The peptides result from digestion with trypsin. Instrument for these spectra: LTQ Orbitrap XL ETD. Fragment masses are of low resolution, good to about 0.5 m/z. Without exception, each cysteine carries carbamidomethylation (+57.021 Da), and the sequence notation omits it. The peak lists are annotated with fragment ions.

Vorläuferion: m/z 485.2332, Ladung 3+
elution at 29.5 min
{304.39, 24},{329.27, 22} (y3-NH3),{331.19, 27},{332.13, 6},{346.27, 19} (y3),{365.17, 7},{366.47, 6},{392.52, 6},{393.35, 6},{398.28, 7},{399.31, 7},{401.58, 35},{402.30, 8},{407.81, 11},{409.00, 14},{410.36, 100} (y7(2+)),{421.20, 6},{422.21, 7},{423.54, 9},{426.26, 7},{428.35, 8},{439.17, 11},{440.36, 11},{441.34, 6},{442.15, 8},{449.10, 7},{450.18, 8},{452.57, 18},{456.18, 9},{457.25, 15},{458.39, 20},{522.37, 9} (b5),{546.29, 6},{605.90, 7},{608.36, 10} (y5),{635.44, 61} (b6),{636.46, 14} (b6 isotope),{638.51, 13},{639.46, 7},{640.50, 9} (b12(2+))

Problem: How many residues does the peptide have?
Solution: The peptide is 13 residues long.

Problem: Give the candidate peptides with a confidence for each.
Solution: GDVHIIPNDM[Oxidation]GNR
Estimated confidence: 0.99

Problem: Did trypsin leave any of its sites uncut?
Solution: No missed sites.